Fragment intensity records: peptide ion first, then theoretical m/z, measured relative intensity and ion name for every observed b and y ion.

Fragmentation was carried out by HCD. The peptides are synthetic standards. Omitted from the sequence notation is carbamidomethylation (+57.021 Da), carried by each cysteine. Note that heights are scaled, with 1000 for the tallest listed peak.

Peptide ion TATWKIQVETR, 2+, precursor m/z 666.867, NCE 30
<peaks>
173.092 , 260 "b2"
175.119 , 310 "y1"
274.140 , 130 "b3"
276.167 , 250 "y2"
405.209 , 80 "y3"
437.261 , 90 "y7^2"
504.278 , 90 "y4"
530.301 , 310 "y8^2"
580.825 , 740 "y9^2"
588.314 , 90 "b5"
616.343 , 80 "y10^2"
632.336 , 510 "y5"
701.398 , 110 "b6"
745.420 , 1000 "y6"
873.515 , 820 "y7"
1059.595 , 340 "y8"
1160.642 , 120 "y9"
</peaks>

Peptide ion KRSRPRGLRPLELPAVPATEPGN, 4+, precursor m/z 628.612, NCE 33
<peaks>
133.061 , 90 "y1"
190.082 , 110 "y2"
287.135 , 1000 "y3"
520.658 , 10 "b13^3"
553.009 , 10 "b14^3"
576.688 , 120 "b15^3"
609.711 , 370 "b16^3"
642.062 , 40 "b17^3"
665.741 , 130 "b18^3"
699.424 , 40 "b19^3"
723.942 , 10 "b12^2"
742.438 , 460 "b20^3"
793.796 , 10 "b22^3"
864.529 , 30 "b15^2"
914.063 , 70 "b16^2"
998.108 , 10 "b18^2"
</peaks>

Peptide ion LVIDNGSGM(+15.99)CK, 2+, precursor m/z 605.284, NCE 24
<peaks>
147.113 , 10 "y1"
213.160 , 660 "b2"
307.143 , 40 "y2"
326.244 , 80 "b3"
385.152 , 20 "y7^2"
441.271 , 60 "b4"
454.179 , 20 "y3"
499.208 , 470 "y9^2"
511.200 , 80 "y4"
548.742 , 70 "y10^2"
555.314 , 30 "b5"
598.232 , 70 "y5"
655.254 , 190 "y6"
769.297 , 240 "y7"
884.324 , 610 "y8"
903.424 , 10 "b9"
997.408 , 1000 "y9"
1096.476 , 50 "y10"
</peaks>

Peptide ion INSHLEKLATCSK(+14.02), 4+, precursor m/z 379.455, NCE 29
<peaks>
161.128 , 70 "y1"
228.134 , 20 "b2"
248.160 , 170 "y2"
255.123 , 20 "y4^2"
290.642 , 10 "y5^2"
347.184 , 10 "y6^2"
400.885 , 200 "y10^3"
408.191 , 250 "y3"
411.231 , 90 "y7^2"
411.727 , 70 "b7^2"
423.220 , 70 "b11^3"
429.896 , 90 "y11^3"
452.225 , 110 "b4"
467.910 , 130 "y12^3"
475.752 , 60 "y8^2"
509.239 , 560 "y4"
532.294 , 190 "y9^2"
580.276 , 1000 "y5"
600.824 , 130 "y10^2"
644.340 , 80 "y11^2"
693.360 , 320 "y6"
694.352 , 120 "b6"
821.455 , 50 "y7"
822.447 , 40 "b7"
950.498 , 70 "y8"
</peaks>

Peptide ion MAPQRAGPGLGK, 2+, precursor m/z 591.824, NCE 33
<peaks>
147.113 , 50 "y1"
203.085 , 90 "b2"
204.134 , 140 "y2"
317.218 , 20 "y3"
471.293 , 30 "y5"
490.785 , 1000 "y10^2"
526.304 , 170 "y11^2"
528.314 , 20 "y6"
584.297 , 20 "b5"
599.351 , 20 "y7"
655.334 , 10 "b6"
712.356 , 40 "b7"
755.452 , 30 "y8"
866.430 , 30 "b9"
883.511 , 20 "y9"
979.514 , 70 "b10"
980.564 , 270 "y10"
1036.536 , 40 "b11"
1051.601 , 30 "y11"
</peaks>

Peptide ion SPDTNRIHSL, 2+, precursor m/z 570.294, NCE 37
<peaks>
110.071 , 1000 "imm(H)"
132.102 , 480 "y1"
185.092 , 470 "b2"
219.134 , 370 "y2"
336.159 , 180 "b6^2"
356.193 , 260 "y3"
461.230 , 220 "b8^2"
504.746 , 320 "b9^2"
526.778 , 240 "y9^2"
671.311 , 490 "b6"
739.421 , 210 "y6"
784.395 , 490 "b7"
840.469 , 620 "y7"
955.496 , 930 "y8"
</peaks>

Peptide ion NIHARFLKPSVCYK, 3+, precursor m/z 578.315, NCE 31
<peaks>
147.113 , 324 "y1"
228.134 , 216 "b2"
296.669 , 81 "b5^2"
310.176 , 189 "y2"
365.193 , 216 "b3"
370.204 , 216 "b6^2"
377.184 , 1000 "y6^2"
426.746 , 162 "b7^2"
436.230 , 27 "b4"
441.231 , 81 "y7^2"
470.207 , 297 "y3"
490.793 , 757 "b8^2"
539.319 , 54 "b9^2"
569.275 , 162 "y4"
571.307 , 27 "y9^2"
592.331 , 54 "b5"
632.370 , 81 "b11^2"
649.358 , 81 "y10^2"
656.307 , 297 "y5"
684.876 , 676 "y11^2"
712.385 , 108 "b12^2"
739.400 , 135 "b6"
793.917 , 108 "b13^2"
809.948 , 81 "y13^2"
852.484 , 297 "b7"
881.455 , 135 "y7"
980.579 , 378 "b8"
</peaks>

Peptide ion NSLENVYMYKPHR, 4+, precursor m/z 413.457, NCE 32
<peaks>
137.082 , 50 "y3^3"
175.119 , 210 "y1"
202.082 , 80 "b2"
205.119 , 20 "y3^2"
269.166 , 90 "y4^2"
312.178 , 40 "y2"
315.166 , 130 "b3"
332.169 , 20 "y7^3"
350.698 , 130 "y5^2"
409.231 , 1000 "y3"
416.218 , 370 "y6^2"
444.209 , 80 "b4"
497.750 , 260 "y7^2"
537.326 , 290 "y4"
547.284 , 20 "y8^2"
558.252 , 70 "b5"
604.306 , 20 "y9^2"
657.320 , 40 "b6"
700.389 , 380 "y5"
831.429 , 90 "y6"
994.493 , 40 "y7"
</peaks>